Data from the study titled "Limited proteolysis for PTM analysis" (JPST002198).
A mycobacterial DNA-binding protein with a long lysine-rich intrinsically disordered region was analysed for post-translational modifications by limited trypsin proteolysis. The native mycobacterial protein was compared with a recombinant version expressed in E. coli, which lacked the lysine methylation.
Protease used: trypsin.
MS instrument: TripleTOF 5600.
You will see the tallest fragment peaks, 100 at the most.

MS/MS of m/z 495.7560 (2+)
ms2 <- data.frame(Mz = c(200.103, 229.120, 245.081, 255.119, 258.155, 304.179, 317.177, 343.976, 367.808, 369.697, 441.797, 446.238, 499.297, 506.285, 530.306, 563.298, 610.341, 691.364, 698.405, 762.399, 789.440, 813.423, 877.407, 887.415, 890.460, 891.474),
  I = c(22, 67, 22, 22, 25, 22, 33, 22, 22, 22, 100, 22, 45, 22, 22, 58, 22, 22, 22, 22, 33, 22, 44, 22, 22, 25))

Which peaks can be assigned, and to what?
229.120 -> b2+ | 506.285 -> y4+ | 563.298 -> y5+ | 691.364 -> y6+ | 762.399 -> y7+ | 813.423 -> y8-CH4SO+ | 877.407 -> y8+

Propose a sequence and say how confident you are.
#1 LDAQGIM(+15.99)AR (confidence 0.99)

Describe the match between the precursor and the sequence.
Expected m/z 495.7555; deviation +1.0 ppm.

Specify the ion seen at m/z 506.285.
The annotation at m/z 506.285 is y4+, which stands for the last 4 residues (IMAR), charge 1+.

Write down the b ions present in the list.
b2.

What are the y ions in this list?
y4, y5, y6, y7 and y8.